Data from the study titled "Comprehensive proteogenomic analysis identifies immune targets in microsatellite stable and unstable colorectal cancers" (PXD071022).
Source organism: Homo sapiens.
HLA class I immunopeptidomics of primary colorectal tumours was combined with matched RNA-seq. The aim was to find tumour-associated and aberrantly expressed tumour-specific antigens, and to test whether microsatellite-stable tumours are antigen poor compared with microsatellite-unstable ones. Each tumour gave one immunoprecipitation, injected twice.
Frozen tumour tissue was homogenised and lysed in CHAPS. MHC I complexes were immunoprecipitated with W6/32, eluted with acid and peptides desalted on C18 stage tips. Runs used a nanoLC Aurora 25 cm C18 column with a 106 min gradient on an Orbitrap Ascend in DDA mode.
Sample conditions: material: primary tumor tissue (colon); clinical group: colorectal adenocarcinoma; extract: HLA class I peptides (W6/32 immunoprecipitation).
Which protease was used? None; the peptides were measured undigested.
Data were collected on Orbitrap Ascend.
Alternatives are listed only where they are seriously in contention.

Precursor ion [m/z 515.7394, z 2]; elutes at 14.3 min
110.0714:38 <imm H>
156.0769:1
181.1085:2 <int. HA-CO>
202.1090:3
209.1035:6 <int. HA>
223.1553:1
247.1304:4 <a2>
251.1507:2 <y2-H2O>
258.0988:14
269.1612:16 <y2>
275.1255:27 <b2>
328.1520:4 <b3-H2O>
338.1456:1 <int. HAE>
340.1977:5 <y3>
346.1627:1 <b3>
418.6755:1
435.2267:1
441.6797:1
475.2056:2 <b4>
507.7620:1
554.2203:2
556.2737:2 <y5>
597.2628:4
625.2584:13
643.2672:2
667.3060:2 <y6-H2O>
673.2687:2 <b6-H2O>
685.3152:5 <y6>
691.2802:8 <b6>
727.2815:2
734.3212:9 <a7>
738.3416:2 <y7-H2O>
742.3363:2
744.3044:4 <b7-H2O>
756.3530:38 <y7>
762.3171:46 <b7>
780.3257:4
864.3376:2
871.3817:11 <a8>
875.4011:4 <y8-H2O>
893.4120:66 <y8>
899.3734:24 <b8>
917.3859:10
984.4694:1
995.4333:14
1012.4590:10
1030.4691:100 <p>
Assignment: HHAESEAHL, probability 99%
Modifications: none
Formula: C43H63N15O15
Calculated mass: 1029.4628 Da
Intensity explained: 83%
Bonds covered: 7 of 8
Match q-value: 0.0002
Protein match: GA-binding protein alpha chain (GABPA, Q06546)
Protein's organism: Homo sapiens
Precursor neutral mass: 1029.464 Da